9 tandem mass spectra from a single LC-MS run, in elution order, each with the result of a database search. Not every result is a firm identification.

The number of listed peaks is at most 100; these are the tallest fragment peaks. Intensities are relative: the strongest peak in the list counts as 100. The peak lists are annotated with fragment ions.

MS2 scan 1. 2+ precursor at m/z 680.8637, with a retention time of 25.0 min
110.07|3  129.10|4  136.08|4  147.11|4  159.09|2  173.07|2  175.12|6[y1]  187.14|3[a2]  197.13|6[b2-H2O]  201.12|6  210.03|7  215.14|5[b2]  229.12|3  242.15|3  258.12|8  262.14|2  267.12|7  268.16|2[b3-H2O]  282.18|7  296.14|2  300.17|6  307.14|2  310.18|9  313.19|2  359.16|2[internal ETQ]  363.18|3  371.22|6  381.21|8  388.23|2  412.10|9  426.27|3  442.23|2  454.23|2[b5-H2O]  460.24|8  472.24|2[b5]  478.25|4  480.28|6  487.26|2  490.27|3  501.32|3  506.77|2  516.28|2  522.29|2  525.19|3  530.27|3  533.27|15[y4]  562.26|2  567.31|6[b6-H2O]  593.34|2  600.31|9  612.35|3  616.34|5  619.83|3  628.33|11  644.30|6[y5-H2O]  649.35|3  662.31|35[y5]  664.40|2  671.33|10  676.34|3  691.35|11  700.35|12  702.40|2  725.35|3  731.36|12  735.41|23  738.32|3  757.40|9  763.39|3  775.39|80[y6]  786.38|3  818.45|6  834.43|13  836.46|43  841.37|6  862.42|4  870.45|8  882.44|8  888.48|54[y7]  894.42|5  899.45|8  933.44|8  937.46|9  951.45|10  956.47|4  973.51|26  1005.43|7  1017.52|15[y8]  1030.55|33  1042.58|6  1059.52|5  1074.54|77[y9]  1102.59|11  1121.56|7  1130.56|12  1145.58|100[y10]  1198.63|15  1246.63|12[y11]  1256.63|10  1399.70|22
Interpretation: LTAGEILETQER via the M+1 peak
Conf.: near certain
Runners-up: none in contention
Theoretical neutral mass: 1358.7042 Da
Explained intensity: 43%
Protein: Peroxisomal membrane protein PEX16 (PPAR00522_LOCUS1542, A0A7S0UNT7)

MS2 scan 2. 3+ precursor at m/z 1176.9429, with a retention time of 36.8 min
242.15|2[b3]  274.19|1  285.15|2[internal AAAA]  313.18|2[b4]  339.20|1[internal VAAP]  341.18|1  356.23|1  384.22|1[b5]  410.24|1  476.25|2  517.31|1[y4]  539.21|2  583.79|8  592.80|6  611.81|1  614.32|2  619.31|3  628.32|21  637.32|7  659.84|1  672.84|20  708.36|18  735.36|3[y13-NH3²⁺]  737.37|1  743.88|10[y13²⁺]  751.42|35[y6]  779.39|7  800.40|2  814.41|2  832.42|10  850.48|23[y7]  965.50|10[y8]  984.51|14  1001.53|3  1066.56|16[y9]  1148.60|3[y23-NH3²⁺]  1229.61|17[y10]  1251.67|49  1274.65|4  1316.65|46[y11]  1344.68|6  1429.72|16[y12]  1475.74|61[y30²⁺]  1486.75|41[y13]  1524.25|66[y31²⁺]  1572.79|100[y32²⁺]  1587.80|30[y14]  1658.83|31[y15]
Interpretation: AAVAAPPPPSPASTPATTAAAAATGLSYTDVPHTQIR via the M+1 peak
Conf.: very likely
Runners-up: none in contention
Theoretical neutral mass: 3526.8056 Da
Explained intensity: 73%
Protein: Acetyltransferase component of pyruvate dehydrogenase complex (PPAR00522_LOCUS18700, A0A7S0YMC2)

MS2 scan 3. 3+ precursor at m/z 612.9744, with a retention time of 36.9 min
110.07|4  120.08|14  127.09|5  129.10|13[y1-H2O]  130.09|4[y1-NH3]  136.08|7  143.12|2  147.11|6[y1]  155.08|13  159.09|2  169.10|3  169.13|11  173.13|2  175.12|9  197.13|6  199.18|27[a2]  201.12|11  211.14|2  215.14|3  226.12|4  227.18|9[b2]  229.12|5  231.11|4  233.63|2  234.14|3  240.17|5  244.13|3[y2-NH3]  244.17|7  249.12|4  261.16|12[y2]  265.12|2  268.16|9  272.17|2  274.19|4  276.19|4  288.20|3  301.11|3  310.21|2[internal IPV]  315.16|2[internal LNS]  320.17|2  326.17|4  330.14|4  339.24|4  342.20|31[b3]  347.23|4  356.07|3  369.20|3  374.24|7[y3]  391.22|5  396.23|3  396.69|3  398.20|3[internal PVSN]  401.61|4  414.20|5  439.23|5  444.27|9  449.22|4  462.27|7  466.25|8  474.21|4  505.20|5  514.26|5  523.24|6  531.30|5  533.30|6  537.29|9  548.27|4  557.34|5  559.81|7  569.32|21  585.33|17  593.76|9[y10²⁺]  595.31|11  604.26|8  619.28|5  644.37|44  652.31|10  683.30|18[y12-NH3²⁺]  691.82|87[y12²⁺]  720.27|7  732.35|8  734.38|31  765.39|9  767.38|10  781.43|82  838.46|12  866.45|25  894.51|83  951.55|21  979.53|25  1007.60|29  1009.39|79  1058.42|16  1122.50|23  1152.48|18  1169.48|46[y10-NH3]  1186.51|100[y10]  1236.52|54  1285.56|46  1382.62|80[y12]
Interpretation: LIDIPVSNC[+57.0215]LNSDINK plus a sodium ion in place of a proton (+21.982 Da), site not determined
Conf.: very likely
Runners-up: none in contention
Protein: glucose-1-phosphate adenylyltransferase (PPAR00522_LOCUS19356, A0A7S0VIV1)

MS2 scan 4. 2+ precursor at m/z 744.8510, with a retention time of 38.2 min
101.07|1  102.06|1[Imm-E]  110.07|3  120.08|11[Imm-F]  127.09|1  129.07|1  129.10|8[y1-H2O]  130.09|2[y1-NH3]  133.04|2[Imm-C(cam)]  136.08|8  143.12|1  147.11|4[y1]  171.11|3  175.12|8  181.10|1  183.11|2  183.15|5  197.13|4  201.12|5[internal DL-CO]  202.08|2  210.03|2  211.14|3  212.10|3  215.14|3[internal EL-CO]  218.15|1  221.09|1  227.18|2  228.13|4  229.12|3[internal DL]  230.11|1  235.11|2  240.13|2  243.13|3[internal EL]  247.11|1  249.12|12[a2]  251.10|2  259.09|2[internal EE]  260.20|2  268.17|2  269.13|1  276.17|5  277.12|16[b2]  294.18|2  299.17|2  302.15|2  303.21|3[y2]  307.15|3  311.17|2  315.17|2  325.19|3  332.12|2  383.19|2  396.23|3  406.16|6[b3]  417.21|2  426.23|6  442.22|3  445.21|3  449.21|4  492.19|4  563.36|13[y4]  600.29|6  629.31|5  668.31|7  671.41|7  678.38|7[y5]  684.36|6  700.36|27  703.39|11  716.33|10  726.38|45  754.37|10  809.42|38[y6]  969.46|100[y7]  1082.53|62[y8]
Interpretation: FEELC[+57.0215]MDLFRK via the M+1 peak
Conf.: near certain
Runners-up: none in contention
Theoretical neutral mass: 1486.6949 Da
Explained intensity: 55%

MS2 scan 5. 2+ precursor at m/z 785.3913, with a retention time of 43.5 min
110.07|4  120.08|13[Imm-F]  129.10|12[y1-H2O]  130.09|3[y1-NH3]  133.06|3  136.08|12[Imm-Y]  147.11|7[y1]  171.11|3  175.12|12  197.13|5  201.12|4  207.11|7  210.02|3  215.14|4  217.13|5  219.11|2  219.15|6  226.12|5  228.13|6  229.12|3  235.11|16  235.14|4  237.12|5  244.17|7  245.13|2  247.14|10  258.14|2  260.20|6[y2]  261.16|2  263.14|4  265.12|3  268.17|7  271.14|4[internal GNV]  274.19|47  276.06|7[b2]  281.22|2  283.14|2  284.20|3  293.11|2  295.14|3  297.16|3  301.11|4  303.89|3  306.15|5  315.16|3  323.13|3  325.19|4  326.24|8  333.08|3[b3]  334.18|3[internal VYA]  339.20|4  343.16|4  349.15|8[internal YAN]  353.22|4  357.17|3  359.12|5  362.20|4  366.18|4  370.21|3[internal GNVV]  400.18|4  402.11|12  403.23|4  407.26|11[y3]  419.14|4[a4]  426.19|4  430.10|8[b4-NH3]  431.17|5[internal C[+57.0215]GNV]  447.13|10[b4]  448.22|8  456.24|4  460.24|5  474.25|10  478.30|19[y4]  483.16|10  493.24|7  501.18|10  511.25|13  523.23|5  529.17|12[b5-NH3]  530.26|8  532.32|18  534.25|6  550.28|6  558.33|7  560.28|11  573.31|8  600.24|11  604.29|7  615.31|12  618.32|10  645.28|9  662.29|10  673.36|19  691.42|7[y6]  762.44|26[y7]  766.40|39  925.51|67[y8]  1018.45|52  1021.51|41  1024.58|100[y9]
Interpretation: N[+0.9840]C[+57.0215]GNVVYANVAFLK
Conf.: near certain
Runners-up: none in contention
Theoretical neutral mass: 1568.7657 Da
Explained intensity: 36%
Protein: RRM domain-containing protein (PPAR00522_LOCUS3053, A0A7S0YB34)

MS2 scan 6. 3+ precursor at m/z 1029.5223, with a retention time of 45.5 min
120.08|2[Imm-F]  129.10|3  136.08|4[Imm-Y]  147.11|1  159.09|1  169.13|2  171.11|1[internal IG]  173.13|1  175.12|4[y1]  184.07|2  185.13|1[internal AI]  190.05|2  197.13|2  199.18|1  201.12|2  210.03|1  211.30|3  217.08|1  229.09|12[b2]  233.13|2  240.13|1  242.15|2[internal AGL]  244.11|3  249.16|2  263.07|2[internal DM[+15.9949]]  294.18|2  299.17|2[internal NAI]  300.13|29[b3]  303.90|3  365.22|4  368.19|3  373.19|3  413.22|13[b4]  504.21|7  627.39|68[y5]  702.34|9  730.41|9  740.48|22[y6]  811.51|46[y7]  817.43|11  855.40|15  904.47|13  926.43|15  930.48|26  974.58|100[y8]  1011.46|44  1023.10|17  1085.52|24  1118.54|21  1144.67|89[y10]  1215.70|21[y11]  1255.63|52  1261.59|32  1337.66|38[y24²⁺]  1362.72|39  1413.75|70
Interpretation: NNAIVGNIGHFDN[+0.9840]EIDM[+15.9949]AGLYAIPNIKR
Conf.: toss-up
Runners-up: NNAIVGN[+0.9840]IGHFDNEIDM[+15.9949]AGLYAIPNIKR - long shot; NNAIVGNIGHFDNEIDM[+15.9949]AGLYAIPNIKR via the M+1 peak - long shot
Deamidation and a 13C precursor both add about 1 Da.
Protein: Adenosylhomocysteinase (PPAR00522_LOCUS1099, A0A7S0UR49)

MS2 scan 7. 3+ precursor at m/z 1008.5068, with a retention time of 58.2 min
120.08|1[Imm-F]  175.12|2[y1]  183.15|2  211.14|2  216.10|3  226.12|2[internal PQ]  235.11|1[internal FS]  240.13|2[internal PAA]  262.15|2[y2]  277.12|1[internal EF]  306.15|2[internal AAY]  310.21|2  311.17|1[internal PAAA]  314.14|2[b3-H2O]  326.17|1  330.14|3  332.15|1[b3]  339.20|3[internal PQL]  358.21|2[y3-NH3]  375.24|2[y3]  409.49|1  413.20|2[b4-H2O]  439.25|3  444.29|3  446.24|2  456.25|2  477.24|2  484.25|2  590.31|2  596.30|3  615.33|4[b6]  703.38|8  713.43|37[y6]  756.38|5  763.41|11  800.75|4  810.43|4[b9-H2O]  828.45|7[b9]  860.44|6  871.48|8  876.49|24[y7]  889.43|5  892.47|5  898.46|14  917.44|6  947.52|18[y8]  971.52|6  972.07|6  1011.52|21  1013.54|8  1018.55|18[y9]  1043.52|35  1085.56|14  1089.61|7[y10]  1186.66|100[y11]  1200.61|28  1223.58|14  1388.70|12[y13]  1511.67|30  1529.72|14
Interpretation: TETVLAAAAAAATSEEFSDPAAAYPQLISR via the M+1 peak
Conf.: very likely
Runners-up: none in contention
Theoretical neutral mass: 3021.4931 Da
Explained intensity: 48%
Protein: Uncharacterized protein (PPAR00522_LOCUS14333, A0A7S0VCV6)

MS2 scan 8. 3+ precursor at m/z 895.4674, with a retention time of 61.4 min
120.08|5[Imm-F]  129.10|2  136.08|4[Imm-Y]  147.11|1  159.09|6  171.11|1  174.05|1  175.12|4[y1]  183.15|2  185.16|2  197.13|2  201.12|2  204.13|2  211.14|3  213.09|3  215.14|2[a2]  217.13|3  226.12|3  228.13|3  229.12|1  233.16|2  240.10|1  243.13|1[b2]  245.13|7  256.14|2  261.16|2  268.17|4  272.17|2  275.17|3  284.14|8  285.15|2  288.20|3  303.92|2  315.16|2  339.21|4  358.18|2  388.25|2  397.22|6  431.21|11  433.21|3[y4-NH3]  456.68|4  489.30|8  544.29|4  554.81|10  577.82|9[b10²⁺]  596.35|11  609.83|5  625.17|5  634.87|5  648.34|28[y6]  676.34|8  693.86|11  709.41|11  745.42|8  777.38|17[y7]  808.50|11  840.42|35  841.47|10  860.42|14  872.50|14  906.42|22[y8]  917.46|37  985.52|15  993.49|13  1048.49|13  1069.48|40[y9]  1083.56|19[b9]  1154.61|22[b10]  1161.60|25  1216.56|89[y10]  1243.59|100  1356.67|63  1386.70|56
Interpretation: ELPPRDYLVALTVFYEEPTGAFR via the M+1 peak
Conf.: very likely
Runners-up: none in contention
Theoretical neutral mass: 2682.3694 Da
Explained intensity: 31%
Protein: Translocon-associated protein subunit alpha (PPAR00522_LOCUS22051, A0A7S0YXF5)

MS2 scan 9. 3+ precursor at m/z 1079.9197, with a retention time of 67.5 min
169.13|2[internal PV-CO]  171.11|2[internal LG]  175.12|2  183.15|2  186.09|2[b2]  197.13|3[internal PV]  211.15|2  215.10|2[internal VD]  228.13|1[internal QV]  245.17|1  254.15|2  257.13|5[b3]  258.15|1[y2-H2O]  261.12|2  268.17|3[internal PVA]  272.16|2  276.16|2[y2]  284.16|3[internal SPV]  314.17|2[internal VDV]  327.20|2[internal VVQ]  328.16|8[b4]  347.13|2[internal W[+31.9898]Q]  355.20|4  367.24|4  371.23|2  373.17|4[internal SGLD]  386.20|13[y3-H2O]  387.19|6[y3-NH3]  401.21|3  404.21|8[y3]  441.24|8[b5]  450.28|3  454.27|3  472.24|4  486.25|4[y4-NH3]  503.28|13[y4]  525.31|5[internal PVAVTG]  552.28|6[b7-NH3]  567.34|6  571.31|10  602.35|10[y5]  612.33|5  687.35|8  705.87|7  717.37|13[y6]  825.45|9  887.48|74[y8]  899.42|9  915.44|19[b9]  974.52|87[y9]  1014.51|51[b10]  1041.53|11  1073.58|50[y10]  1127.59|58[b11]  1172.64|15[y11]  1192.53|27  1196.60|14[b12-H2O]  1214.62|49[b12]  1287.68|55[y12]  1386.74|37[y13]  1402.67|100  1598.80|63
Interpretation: NAAALGAW[+31.9898]QVISPVAVTGIVDVVSGLDVVQEK
Conf.: very likely
Runners-up: none in contention
Theoretical neutral mass: 3236.7293 Da
Explained intensity: 69%
Protein: Alpha-glucan water dikinase phosphohistidine-like domain-containing protein (PPAR00522_LOCUS11336, A0A7S0UXT4)

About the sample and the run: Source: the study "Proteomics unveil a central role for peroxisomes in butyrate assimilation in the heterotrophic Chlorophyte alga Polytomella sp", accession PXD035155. The sample was sourced from Polytomella sp. SAG 198.80. Sample details: strain: SAG 198.80; material: cells; medium: HBP medium with butyrate (1 gC/L); time: exponential growth phase. Proteolysis: trypsin. MS used: Q Exactive HF.